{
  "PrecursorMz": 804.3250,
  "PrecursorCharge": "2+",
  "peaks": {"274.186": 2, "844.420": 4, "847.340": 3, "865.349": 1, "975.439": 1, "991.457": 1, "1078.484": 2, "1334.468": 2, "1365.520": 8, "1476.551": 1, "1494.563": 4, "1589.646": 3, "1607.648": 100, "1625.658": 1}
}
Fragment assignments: 274.186 (y2 +VR), 865.349 (y8), 1365.520 (y12), 1494.563 (y13 +E), 1334.468 (b12), 847.340 (y8-H2O), 975.439 (y9-H2O), 1476.551 (y13-H2O), 1607.648 (prec)
Peptide matches:
1) IEC(cam)D(-h2o)DKGDGSC(cam)DVR, 0.10
2) IEC(cam)DD(-h2o)KGDGSC(cam)DVR, 0.10
3) IEC(cam)DDKGD(-h2o)GSC(cam)DVR, 0.10
4) IEC(cam)DDKGDGSC(cam)D(-h2o)VR, 0.10
Measured neutral mass: 1606.635 Da

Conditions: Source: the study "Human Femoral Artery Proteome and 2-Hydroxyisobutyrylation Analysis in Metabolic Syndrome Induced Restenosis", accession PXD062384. Material from Homo sapiens was analysed. Proteins were cut into peptides with trypsin. The measurements were made on timsTOF Pro. Fragment m/z values are singly charged equivalents where a charge could be assigned, and as recorded otherwise.